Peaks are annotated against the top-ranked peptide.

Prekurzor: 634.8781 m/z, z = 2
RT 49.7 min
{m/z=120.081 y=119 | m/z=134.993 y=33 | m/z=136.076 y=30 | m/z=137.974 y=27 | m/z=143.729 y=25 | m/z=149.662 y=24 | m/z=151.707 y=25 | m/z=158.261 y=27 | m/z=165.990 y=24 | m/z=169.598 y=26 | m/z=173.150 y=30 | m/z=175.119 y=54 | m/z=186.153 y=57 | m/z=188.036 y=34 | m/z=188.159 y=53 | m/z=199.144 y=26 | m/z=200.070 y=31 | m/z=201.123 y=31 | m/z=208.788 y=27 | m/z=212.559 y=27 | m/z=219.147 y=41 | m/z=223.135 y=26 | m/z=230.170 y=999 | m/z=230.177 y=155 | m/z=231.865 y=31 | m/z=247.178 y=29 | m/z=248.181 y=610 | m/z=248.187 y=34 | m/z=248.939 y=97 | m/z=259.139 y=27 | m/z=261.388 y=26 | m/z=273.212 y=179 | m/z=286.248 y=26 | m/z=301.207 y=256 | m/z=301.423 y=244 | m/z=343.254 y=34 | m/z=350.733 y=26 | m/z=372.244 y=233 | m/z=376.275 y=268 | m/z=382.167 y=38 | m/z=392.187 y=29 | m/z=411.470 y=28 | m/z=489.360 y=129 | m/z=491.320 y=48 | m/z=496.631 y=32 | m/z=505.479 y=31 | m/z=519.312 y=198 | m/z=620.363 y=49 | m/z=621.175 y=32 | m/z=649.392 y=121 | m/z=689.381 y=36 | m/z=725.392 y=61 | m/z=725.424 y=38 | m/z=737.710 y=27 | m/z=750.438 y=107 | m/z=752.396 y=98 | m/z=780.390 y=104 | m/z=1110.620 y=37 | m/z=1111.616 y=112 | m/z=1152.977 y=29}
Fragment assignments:
376.275 y1 +K[TMT6plex]
489.360 y2 +I
649.392 y3 +C[Carbamidomethyl]
750.438 y4 +T
301.207 b1 +[TMT6plex]-A
372.244 b2 +A
519.312 b3 +F
620.363 b4 +T
780.390 b5 +C[Carbamidomethyl]
273.212 a1
491.320 a3
752.396 a5
120.081 immonium F
230.170 intact tag
Ranked matches:
1) [TMT6plex]-AAFTC[Carbamidomethyl]IK[TMT6plex] [99%]
Modified residues: a TMT 6/10/11-plex tag on the N-terminus, carbamidomethylation on C5 and a TMT 6/10/11-plex tag on K7
Chemical formula: C52[13C]8H99N11[15N]2O14S
Mass error: +4.1 ppm
Bond coverage: 6 of 6
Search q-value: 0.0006
From protein: E3 ubiquitin-protein ligase HUWE1 (Huwe1, Q7TMY8)
Protein positions: 1248-1254
Measured neutral mass: 1267.742 Da

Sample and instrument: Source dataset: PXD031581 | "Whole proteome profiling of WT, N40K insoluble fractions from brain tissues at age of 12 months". Sample organism: Mus musculus. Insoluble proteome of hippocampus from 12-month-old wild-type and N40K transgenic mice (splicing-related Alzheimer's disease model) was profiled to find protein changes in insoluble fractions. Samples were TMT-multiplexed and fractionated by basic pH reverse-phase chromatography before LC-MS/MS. Recorded for this sample: run type: fraction series; material: hippocampus; time: 12 months of age; extract: RIPA-insoluble fraction (8 M urea, 2% SDS); tmt mix: wild type and N40K transgenic; fraction: 28. Cleavage enzyme: trypsin. Run on Q Exactive HF, fragmented with HCD.